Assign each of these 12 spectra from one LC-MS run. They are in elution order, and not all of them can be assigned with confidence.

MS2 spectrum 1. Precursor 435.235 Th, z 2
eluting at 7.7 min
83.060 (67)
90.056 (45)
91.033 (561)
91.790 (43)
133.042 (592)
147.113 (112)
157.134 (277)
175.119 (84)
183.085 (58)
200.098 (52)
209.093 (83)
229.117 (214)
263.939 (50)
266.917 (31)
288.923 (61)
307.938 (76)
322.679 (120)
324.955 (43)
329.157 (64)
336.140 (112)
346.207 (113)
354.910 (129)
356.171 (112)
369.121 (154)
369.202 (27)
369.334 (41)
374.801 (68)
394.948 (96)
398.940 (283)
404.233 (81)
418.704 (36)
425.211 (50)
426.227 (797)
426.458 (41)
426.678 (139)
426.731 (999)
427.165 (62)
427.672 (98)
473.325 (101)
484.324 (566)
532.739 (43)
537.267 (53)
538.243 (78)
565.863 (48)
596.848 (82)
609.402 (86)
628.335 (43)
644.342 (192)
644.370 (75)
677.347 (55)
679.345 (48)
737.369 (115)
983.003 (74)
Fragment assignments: -
Match: no confident match

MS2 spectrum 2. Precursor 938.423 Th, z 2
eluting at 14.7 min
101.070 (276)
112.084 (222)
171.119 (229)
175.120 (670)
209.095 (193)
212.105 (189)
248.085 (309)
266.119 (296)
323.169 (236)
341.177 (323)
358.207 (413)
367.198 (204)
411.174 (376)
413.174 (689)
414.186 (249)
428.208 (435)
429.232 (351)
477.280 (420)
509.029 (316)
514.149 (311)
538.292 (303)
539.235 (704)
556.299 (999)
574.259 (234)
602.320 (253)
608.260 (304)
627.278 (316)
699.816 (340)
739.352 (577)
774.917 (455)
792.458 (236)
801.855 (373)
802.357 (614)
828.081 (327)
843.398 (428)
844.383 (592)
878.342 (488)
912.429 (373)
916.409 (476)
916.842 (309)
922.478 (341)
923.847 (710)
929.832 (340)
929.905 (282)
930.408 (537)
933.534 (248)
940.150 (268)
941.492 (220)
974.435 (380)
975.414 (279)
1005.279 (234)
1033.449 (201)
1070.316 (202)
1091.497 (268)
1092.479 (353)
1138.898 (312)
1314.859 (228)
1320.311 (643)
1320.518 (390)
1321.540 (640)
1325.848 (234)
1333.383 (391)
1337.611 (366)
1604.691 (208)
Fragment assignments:
y3 +PNK 358.207
y5 +PT 556.299
y8 +GDD 843.398
y9 +M 974.435
y12 +SLY 1337.611
y14^2+ +HQ 801.855
b3 +C[+57.0215]IH 411.174
b4 +Q 539.235
b6 +SL 739.352
b8 +YM 1033.449
b11 +GDD 1320.518
y3-17 341.177
y5-18 538.292
b5-18 608.260
precursor-17^2+ 929.905
Q immonium 101.070
y14^2+ iso1 802.357
precursor-17^2+ iso1 930.408
Match: C[+57.0215]IHQSLYMGDDPTPNK - almost certain

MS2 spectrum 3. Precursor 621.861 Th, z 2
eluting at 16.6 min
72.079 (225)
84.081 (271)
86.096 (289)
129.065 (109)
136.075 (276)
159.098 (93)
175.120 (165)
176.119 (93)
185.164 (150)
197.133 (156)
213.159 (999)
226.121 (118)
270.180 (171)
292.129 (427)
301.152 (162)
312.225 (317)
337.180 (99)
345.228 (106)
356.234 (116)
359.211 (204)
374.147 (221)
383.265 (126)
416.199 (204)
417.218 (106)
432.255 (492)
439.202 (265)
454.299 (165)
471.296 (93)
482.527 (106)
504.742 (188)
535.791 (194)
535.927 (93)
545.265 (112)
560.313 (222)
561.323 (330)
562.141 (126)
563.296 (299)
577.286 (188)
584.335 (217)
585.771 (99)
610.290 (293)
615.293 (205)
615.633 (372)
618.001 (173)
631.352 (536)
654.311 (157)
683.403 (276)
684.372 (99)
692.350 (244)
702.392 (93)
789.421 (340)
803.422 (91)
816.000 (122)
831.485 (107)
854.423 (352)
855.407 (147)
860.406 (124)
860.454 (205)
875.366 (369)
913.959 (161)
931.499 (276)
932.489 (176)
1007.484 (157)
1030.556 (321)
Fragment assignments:
y1 +R 175.120
y3 +GL 345.228
y4 +S 432.255
y6 +GA 560.313
y7 +A 631.352
y8 +A 702.392
y9 +S 789.421
y10 +A 860.454
y11 +A 931.499
y12 +V 1030.556
b2 +VL 213.159
b3 +V 312.225
b4 +A 383.265
b5 +A 454.299
b8 +SAA 683.403
y8-18 684.372
a2 185.164
internal AASA 301.152
V immonium 72.079
L/I immonium 86.096
Match: VLVAASAAGASGLR - almost certain

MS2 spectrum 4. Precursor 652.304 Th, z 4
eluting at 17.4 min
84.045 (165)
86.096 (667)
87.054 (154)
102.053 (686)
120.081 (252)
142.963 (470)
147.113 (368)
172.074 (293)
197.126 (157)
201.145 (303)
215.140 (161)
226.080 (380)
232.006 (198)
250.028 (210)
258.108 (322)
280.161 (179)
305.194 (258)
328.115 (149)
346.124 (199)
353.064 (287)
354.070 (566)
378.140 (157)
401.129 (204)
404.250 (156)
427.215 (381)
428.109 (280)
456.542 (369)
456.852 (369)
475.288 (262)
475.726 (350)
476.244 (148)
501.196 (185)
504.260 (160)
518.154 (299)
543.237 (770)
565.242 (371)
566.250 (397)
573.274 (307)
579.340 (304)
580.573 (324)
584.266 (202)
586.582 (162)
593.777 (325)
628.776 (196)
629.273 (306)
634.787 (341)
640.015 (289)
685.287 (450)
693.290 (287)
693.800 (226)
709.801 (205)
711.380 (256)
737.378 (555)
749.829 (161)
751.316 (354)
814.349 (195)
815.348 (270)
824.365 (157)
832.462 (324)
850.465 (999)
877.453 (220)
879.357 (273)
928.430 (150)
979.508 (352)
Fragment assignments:
y1 +K 147.113
y4 +SGL 404.250
y5 +A 475.288
y7 +DF 737.378
y8 +L 850.465
y9 +E 979.508
b10^2+ 628.776
b11^2+ +E 693.290
b13^2+ +NQ 814.349
b13^3+ 543.237
y8-18 832.462
b8-18^2+ 475.726
internal ENQE 501.196
E-18 immonium 84.045
L/I immonium 86.096
N immonium 87.054
E immonium 102.053
F immonium 120.081
Match: RPDRGEEQC[+57.0215]QENQELDFASGLK - highly likely

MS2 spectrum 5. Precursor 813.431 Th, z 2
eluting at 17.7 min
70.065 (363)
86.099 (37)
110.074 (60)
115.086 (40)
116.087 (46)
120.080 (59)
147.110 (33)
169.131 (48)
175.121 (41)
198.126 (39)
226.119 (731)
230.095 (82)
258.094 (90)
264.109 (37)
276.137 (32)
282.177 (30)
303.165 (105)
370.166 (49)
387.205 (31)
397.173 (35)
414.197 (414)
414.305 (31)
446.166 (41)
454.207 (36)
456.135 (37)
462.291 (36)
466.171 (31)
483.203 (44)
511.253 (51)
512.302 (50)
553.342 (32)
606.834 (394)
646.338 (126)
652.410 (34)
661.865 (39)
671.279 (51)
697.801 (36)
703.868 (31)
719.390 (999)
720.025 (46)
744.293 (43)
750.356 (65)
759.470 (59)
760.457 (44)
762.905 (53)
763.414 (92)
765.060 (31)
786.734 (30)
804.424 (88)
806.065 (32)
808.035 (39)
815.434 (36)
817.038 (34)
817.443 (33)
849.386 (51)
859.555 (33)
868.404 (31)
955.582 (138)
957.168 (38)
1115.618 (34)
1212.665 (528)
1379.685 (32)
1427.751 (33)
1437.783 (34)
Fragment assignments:
y1 +K 147.110
y4 +TIT 462.291
y7 +PTV 759.470
y9 +PV 955.582
y10 +C[+57.0215] 1115.618
y11 +P 1212.665
y11^2+ 606.834
y13 +PQ 1437.783
y13^2+ 719.390
y14^2+ +S 762.905
b4 414.197
b5 +P 511.253
b6 +C[+57.0215] 671.279
y12-18^2+ 661.865
b4-17 397.173
b8-18 849.386
precursor-18^2+ 804.424
internal PQ 226.119
internal PC[+57.0215]PV 454.207
internal PQPC[+57.0215] 483.203
P immonium 70.065
y14^2+ iso1 763.414
Match: TSPQPC[+57.0215]PVPTVTITK - almost certain

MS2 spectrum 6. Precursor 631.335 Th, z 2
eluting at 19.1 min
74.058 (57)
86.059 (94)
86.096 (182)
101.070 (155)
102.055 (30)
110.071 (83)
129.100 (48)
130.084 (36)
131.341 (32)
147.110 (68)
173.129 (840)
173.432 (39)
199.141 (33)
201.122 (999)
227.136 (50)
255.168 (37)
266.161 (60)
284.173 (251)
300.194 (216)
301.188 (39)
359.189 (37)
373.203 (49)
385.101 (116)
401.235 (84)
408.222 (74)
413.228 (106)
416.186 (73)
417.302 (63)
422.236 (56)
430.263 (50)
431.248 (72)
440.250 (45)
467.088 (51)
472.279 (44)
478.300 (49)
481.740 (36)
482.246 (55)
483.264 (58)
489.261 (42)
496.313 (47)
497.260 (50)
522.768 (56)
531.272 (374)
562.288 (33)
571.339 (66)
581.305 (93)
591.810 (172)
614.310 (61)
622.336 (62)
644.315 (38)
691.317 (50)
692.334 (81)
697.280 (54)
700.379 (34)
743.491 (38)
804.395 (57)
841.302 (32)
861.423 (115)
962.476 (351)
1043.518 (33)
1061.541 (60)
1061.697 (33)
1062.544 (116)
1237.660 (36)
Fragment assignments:
y1 +K 147.110
y2 +H 284.173
y3 +F 431.248
y4 +M 562.288
y5 +E 691.317
y6 +I 804.395
y7 +G 861.423
y8 +T 962.476
y8^2+ 481.740
y9 +V 1061.541
y9^2+ 531.272
b2 +TV 201.122
b3 +V 300.194
b4 +T 401.235
b6 +GI 571.339
b7 +E 700.379
y1-18 129.100
y1-17 130.084
y2-18 266.161
y3-18 413.228
y9-18 1043.518
y9-17^2+ 522.768
b5-18 440.250
a2 173.129
precursor-18^2+ 622.336
internal VV 199.141
L/I immonium 86.096
E immonium 102.055
H immonium 110.071
Match: TVVTGIEMFHK - almost certain

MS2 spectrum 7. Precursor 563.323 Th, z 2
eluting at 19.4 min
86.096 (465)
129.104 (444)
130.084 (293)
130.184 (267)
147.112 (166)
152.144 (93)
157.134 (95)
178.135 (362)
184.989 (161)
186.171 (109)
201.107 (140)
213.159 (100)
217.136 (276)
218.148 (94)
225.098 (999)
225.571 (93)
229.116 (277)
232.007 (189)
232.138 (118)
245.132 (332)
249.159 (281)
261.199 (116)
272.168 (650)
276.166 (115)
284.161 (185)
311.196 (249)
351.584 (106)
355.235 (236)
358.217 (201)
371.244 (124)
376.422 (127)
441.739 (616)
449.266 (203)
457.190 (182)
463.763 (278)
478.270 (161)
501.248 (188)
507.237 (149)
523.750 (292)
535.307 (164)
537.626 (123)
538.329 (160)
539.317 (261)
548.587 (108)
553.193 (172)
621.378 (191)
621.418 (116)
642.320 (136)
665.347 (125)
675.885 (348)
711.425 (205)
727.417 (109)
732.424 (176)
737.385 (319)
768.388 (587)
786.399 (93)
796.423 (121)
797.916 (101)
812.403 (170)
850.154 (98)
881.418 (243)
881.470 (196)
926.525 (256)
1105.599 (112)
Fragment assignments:
y2 +PR 272.168
y3 +V 371.244
y5 +HI 621.378
y5^2+ 311.196
y7^2+ +YI 449.266
b2 +LD 229.116
b5 +YIH 642.320
b6-18 737.385
L/I immonium 86.096
Match: LDYIHIVPR - almost certain

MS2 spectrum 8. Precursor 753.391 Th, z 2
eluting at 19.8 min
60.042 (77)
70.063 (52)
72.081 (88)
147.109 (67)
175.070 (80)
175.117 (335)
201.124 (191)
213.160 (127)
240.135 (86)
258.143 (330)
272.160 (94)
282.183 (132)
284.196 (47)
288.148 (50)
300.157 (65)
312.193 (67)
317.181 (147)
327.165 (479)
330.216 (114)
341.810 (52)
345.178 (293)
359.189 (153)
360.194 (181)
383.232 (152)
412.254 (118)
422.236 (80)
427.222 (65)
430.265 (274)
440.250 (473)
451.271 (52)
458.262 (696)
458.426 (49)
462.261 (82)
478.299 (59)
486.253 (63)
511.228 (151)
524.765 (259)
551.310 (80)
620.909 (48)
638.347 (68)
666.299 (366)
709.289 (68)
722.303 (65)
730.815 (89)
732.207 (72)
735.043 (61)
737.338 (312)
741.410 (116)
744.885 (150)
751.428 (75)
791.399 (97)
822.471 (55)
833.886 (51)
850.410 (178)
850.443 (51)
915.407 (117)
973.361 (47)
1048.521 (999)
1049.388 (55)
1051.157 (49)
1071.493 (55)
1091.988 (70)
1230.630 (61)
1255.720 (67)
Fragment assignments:
y1 +R 175.117
y5 666.299
y6 +A 737.338
y7 +L 850.410
y9 +PT 1048.521
y9^2+ 524.765
b3 +VAS 258.143
b4 +S 345.178
b5 +L 458.262
y11-18 1230.630
b3-18 240.135
b4-18 327.165
b5-18 440.250
b7-18 638.347
b8-18 751.428
b9-18 822.471
a4 317.181
a5 430.265
precursor-17^2+ 744.885
internal SS 175.070
internal SL 201.124
internal LPT 312.193
internal ASSL 359.189
P immonium 70.063
V immonium 72.081
Match: VASSLPTLAPYC[+57.0215]AR - almost certain

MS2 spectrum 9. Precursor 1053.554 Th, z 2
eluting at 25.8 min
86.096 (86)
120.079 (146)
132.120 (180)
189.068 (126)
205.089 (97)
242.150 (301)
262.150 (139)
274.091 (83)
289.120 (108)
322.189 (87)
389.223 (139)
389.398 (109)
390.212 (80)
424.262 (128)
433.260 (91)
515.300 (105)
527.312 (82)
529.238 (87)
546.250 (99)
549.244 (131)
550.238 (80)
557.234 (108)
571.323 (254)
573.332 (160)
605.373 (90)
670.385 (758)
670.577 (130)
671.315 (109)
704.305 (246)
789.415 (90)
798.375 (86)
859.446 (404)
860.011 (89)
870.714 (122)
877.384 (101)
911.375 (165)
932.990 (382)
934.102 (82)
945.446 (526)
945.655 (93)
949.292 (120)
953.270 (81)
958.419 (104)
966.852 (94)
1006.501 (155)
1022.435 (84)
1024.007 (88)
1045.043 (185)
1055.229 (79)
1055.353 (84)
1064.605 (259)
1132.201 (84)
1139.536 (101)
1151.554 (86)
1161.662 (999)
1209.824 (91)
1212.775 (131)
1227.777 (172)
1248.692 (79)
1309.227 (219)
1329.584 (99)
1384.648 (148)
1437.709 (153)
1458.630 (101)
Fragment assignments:
y2 +SR 262.150
y5 +PIT 573.332
y6 +P 670.385
y10 1064.605
y11 +P 1161.662
y16^2+ 859.446
y17^2+ +F 932.990
b2 +IQ 242.150
b3 +F 389.223
b8 945.446
b10 +PP 1139.536
precursor-17^2+ 1045.043
internal PGEC[+57.0215]L 557.234
L/I immonium 86.096
F immonium 120.079
Match: IQFPGEC[+57.0215]LPPPSLPPITSR - highly likely

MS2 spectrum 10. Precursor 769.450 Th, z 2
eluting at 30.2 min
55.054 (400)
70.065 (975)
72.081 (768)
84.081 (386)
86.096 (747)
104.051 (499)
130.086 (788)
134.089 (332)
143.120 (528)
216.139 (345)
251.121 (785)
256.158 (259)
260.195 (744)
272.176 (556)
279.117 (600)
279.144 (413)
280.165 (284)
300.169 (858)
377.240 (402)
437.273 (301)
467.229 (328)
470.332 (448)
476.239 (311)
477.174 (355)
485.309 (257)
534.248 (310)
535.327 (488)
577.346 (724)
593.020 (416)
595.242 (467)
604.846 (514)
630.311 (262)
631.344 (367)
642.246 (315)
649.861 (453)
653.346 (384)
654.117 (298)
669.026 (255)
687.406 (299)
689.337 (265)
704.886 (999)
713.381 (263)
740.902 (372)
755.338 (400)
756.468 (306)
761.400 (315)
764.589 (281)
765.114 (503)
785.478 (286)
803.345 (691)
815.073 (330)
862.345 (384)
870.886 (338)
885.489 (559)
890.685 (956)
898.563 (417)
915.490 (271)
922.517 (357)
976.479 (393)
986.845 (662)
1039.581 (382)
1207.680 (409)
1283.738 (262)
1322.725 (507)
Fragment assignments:
y2 +LK 260.195
y9 1039.581
b9 885.489
y1-17 130.086
b12-17^2+ 631.344
b13-18^2+ 687.406
V immonium 72.081
K-17 immonium 84.081
L/I immonium 86.096
Match: KSGLIALSDFFVLK - about even

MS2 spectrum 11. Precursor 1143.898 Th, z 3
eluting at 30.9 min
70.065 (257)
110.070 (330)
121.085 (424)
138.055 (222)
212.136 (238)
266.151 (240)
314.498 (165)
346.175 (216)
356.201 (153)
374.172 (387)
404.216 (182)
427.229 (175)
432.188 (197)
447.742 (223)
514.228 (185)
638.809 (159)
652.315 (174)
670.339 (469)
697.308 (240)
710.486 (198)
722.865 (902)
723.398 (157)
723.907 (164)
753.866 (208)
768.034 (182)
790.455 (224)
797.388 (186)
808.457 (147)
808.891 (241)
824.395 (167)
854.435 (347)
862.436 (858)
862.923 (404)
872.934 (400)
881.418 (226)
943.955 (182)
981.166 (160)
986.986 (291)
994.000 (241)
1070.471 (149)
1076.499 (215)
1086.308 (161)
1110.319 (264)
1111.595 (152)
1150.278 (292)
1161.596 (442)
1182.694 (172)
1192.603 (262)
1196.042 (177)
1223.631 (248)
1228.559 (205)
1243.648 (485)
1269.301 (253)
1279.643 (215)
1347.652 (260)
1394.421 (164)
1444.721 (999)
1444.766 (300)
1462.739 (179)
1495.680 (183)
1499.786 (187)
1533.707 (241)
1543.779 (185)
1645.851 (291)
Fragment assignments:
y11 1161.596
y12^2+ +D 638.809
y13 +A 1347.652
y14 +P 1444.721
y14^2+ 722.865
y15 +V 1543.779
b7 670.339
b9 +PS 854.435
b13 1192.603
b14 +S 1279.643
b7-18 652.315
P immonium 70.065
Match: VTTPPSSPSPAAVSPEFAYVPADPAQFAAQMLGK - highly likely

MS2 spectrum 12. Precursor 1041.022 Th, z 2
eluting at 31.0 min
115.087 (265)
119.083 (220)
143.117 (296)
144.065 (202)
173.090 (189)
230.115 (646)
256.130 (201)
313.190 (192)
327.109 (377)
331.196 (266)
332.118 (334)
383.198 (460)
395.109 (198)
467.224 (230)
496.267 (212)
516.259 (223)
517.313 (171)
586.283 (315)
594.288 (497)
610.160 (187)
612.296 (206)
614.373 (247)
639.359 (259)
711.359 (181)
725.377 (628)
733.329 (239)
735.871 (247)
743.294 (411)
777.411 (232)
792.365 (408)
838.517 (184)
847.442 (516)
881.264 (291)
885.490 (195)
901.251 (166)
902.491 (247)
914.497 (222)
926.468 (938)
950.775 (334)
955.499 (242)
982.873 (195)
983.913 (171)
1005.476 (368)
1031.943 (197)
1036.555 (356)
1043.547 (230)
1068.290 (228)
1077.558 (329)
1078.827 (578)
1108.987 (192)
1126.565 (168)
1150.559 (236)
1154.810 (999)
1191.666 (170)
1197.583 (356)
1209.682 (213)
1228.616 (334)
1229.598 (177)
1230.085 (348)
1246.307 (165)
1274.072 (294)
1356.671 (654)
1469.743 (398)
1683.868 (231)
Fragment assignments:
y5 517.313
y9 955.499
y11 +WS 1228.616
y12 +Q 1356.671
y13 +L 1469.743
y15 +DV 1683.868
y17^2+ +PA 926.468
b2 +TQ 230.115
b6 612.296
b7 +L 725.377
b10 +QWS 1126.565
b11 +A 1197.583
b6-18 594.288
Match: TQPADVLQWSAGYFSALAR - highly likely

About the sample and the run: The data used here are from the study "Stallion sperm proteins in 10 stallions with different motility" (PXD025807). Taxon: Equus caballus. Sample details: material: spermatozoa; method: reversed-phase UHPLC, positive ESI, Q-TOF, auto MS/MS, label-free. The protease used was trypsin. Fragmentation: CID.